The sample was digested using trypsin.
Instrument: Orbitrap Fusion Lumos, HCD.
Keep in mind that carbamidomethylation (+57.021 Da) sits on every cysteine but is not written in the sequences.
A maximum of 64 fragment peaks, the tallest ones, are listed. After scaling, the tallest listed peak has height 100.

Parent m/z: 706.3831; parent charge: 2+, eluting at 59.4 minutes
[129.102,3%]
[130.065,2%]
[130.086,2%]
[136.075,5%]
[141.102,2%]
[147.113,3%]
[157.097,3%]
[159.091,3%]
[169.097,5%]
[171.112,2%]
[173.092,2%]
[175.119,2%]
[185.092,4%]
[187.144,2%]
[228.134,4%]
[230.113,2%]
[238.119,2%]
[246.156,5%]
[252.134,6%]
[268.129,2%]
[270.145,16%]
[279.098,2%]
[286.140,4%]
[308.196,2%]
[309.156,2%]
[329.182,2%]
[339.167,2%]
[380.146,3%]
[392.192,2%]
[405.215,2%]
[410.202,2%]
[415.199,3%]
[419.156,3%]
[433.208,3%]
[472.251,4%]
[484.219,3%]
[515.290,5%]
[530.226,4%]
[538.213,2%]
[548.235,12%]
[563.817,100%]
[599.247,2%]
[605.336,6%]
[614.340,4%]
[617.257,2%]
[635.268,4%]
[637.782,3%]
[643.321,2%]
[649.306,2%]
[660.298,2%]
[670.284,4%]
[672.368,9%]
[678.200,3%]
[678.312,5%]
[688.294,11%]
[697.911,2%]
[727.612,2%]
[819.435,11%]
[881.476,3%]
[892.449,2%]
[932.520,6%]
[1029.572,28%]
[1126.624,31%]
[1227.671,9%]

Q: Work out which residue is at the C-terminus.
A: Arginine (R).

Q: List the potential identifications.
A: SPTPPLFSLPEAR
Est. probability: 99%

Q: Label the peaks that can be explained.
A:
m/z 175.119: y1
m/z 246.156: y2
m/z 472.251: y4
m/z 672.368: y6
m/z 819.435: y7
m/z 932.520: y8
m/z 1029.572: y9
m/z 515.290: y9 2+
m/z 1126.624: y10
m/z 563.817: y10 2+
m/z 1227.671: y11
m/z 614.340: y11 2+
m/z 185.092: b2
m/z 286.140: b3
m/z 605.336: y11-H2O 2+
m/z 268.129: b3-H2O
m/z 157.097: a2
m/z 308.196: internal-PPL

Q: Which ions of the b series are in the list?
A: b2 and b3.